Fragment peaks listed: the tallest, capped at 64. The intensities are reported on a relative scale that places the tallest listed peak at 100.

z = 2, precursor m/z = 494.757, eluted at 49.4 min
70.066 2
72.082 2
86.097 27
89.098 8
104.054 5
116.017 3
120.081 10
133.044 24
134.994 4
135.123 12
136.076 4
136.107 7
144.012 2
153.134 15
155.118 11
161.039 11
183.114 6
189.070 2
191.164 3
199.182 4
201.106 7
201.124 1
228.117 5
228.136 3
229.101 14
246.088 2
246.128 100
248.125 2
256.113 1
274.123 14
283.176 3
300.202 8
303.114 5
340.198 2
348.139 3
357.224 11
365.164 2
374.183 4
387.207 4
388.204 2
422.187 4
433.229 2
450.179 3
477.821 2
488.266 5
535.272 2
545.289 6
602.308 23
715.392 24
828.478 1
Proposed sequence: C[Carbamidomethyl]LLGGMGFK[Label:13C(6)]
Probability: 99%
Mods: carbamidomethylation on C1 and a heavy SILAC label on K9 | Backbone bonds with an ion: 8 of 8 | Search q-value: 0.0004 | Protein match: Pancreatic secretory granule membrane major glycoprotein GP2 (Gp2, Q9D733) | Protein positions: 235-243
Peak labels: 153.134 [y1 +K[Label:13C(6)]]; 300.202 [y2 +F]; 357.224 [y3 +G]; 488.266 [y4 +M]; 545.289 [y5 +G]; 602.308 [y6 +G]; 715.392 [y7 +L]; 828.478 [y8 +L]; 274.123 [b2 +C[Carbamidomethyl]L]; 387.207 [b3 +L]; 135.123 [y1-H2O]; 136.107 [y1-NH3]; 283.176 [y2-NH3]; 340.198 [y3-NH3]; 256.113 [b2-H2O]; 133.044 [a1]; 246.128 [a2]; 189.070 [GM internal]; 228.136 [LGG internal]; 303.114 [GGMG internal]; 86.097 [imm. L/I]; 104.054 [imm. M]; 120.081 [imm. F]

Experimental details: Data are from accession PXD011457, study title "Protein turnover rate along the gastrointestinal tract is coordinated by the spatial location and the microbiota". The sample comes from Mus musculus. Proteins were subjected to digestion with trypsin. Precursor fragmentation: HCD.